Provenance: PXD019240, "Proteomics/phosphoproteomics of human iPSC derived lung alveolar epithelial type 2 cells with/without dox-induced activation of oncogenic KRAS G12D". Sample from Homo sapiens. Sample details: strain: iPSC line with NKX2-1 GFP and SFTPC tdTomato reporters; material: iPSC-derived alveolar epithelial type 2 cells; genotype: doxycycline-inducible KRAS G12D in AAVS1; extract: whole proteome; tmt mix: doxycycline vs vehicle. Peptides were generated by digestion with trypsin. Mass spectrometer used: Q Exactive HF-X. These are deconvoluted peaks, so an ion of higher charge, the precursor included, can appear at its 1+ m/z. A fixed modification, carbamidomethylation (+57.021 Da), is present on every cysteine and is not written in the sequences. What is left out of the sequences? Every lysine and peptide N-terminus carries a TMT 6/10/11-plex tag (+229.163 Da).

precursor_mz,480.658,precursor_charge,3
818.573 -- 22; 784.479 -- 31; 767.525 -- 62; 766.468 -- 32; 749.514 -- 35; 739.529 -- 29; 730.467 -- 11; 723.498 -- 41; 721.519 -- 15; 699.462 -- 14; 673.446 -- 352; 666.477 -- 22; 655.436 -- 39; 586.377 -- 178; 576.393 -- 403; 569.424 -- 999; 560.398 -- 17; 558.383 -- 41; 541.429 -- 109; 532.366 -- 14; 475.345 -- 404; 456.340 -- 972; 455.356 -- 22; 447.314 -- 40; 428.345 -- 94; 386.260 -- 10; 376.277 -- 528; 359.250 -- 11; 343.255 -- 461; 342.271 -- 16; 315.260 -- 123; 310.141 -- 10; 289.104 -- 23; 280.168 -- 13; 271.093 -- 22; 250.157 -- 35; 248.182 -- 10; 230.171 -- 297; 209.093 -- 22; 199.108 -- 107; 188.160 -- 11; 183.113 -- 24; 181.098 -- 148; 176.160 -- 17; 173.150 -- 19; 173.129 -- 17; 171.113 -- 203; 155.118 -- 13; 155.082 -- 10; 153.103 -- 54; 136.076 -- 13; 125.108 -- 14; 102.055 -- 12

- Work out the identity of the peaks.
  376.28 y1 +K | 475.35 y2 +V | 576.39 y3 +T | 673.45 y4 +P | 343.26 b1 +L | 456.34 b2 +L | 569.42 b3 +L | 666.48 b4 +P | 767.53 b5 +T | 359.25 y1-NH3 | 558.38 y3-H2O | 655.44 y4-H2O | 749.51 b5-H2O | 315.26 a1 | 428.35 a2 | 541.43 a3 | 739.53 a5 | 171.11 internal PT-CO | 181.10 internal PT-H2O | 199.11 internal PT | 230.17 whole tag

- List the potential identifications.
  LLLPTPTVK
Probability correct: 0.99

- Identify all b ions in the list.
  b1, b2, b3, b4 and b5.

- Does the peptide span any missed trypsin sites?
  None present.

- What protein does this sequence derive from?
  Cell division cycle and apoptosis regulator protein 1 (CCAR1, Q8IX12), residues 1004 to 1012.

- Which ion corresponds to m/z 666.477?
  For m/z 666.477, the assignment is b4: the first 4 residues (LLLP), charge 1+.